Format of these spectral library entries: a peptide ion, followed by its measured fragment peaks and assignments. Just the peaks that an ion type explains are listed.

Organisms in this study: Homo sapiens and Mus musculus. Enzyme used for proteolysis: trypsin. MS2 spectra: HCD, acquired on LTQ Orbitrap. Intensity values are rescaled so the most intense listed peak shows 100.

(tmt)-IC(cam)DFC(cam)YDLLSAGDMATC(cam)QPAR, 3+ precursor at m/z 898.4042
120.081	19	F immonium
133.043	21	C(cam) immonium
136.075	44	Y immonium
158.092	6	y1-NH3
159.076	6	internal SA
169.097	5	internal PA
175.119	29	y1
183.113	4	internal LS-H2O
201.123	9	internal LS
229.129	6	y2-NH3
230.170	15	whole tag
244.093	5	internal AGD
279.097	18	internal YD
289.096	6	internal C(cam)Q
296.106	6	internal C(cam)Y-CO
315.259	6	a1
324.101	4	internal C(cam)Y
326.182	26	y3-NH3
331.124	6	internal SAGD
343.208	32	y3
343.254	17	b1
439.128	17	internal C(cam)YD
454.240	5	y4-NH3
471.267	8	y4
503.285	11	b2
618.312	90	b3
631.297	13	y5
732.344	23	y6
737.385	7	a4
765.379	58	b4
803.381	20	y7
925.410	44	b5
934.421	28	y8
1049.447	10	y9
1088.469	6	b6
1089.471	7	b6 13C
1106.468	28	y10
1107.471	29	y10 13C
1177.505	13	y11
1203.499	91	b7
1204.502	100	b7 13C
1247.523	4	y12-NH3
1264.537	21	y12
1265.540	25	y12 13C
1316.585	12	b8
1317.585	16	b8 13C
Reliability: 0.99

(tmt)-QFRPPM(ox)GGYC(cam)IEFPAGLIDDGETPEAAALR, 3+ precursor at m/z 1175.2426
120.081	21	F immonium
136.076	12	Y immonium
175.119	44	y1
226.118	47	internal PAG
230.170	71	whole tag
298.139	20	internal PEA
330.233	11	a1
339.202	23	internal PAGL
358.228	24	b1
369.176	12	internal PEAA
440.213	8	internal PEAAA
477.301	15	a2
501.313	35	y5
505.296	12	b2
644.370	24	b3-NH3
661.396	18	b3
720.338	18	b10++
727.407	38	y7
828.454	30	y8
841.401	18	b12++
841.902	21	b12++ 13C
977.485	16	y19-H2O++
1014.516	100	y10
1129.542	54	y11
1244.566	37	y12
1357.650	22	y13
1527.754	13	y15
1598.789	9	y16
1617.791	18	b12-CH4SO
1695.845	19	y17
1696.844	22	y17 13C
Reliability: 0.99

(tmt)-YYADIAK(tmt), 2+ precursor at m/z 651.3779
136.075	7	Y immonium
230.170	100	whole tag
235.107	2	internal YA
350.134	5	internal YAD
359.249	2	y1-NH3
365.238	16	a1
376.275	43	y1
393.233	24	b1
447.313	20	y2
528.301	7	a2
556.296	15	b2
560.396	23	y3
599.339	2	a3
627.333	8	b3
642.367	4	precursor-H2O++
675.423	8	y4
742.360	60	b4
746.460	11	y5
827.450	2	a5
855.444	12	b5
909.523	13	y6
926.480	7	b6
Reliability: 0.99

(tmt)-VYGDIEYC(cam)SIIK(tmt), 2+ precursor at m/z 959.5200
136.075	7	Y immonium
230.169	100	whole tag
301.243	24	a1
329.238	25	b1
336.118	7	internal YGD
376.275	26	y1
464.307	3	a2
489.359	17	y2
492.301	8	b2
549.321	4	b3
602.443	3	y3
664.349	45	b4
689.473	5	y4
777.433	8	b5
849.504	3	y5
906.475	16	b6
907.478	16	b6 13C
1012.568	4	y6
1013.570	5	y6 13C
1069.537	6	b7
1070.541	7	b7 13C
Reliability: 0.99

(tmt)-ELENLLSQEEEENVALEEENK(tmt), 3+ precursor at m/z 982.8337
216.097	17	internal SQ
226.082	9	internal EN-H2O
230.170	100	whole tag
231.097	7	internal EE-CO
241.081	34	internal EE-H2O
244.092	21	internal EN
258.108	9	internal QE
259.092	22	internal EE
345.140	9	internal SQE
359.213	20	b1
370.124	13	internal EEE-H2O
376.276	41	y1
388.134	8	internal EEE
472.296	12	b2
490.319	26	y2
601.340	32	b3
619.361	22	y3
715.382	96	b4
748.403	26	y4
800.471	27	a5
828.466	89	b5
859.433	8	y5-H2O
877.446	31	y5
941.550	68	b6
990.531	21	y6
1010.571	13	b7-H2O
1028.581	19	b7
1061.567	36	y7
1138.630	8	b8-H2O
1156.639	11	b8
1285.680	8	b9
Reliability: 0.99